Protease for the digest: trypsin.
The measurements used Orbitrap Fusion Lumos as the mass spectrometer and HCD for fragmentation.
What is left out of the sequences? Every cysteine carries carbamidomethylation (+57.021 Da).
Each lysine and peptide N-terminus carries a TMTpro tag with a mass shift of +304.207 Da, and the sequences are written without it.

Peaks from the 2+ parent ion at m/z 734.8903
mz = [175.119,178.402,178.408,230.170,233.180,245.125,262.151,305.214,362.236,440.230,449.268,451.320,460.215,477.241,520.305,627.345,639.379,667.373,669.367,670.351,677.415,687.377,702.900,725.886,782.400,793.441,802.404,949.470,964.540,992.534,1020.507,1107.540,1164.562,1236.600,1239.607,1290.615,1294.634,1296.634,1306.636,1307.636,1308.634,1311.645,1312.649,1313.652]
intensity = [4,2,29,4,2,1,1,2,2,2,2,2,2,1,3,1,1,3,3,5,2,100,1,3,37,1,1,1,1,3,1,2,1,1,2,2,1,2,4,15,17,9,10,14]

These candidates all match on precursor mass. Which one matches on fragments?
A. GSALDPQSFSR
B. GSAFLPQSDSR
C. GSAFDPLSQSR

C, sequence GSAFDPLSQSR. The matched b and y ions number 8 for A, 10 for B and 14 for C.

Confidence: almost certain, 99%
Matched peaks: 175.119 (y1) | 245.125 (y2-NH3) | 262.151 (y2) | 305.214 (cleaved tag) | 362.236 (b1) | 449.268 (b2) | 460.215 (y4-NH3) | 477.241 (y4) | 520.305 (b3) | 639.379 (a4) | 667.373 (b4) | 669.367 (y6-H2O) | 670.351 (y6-NH3) | 687.377 (y6) | 725.886 (prec-H2O++) | 782.400 (b5) | 802.404 (y7) | 949.470 (y8) | 964.540 (a7) | 992.534 (b7) | 1020.507 (y9) | 1107.540 (y10)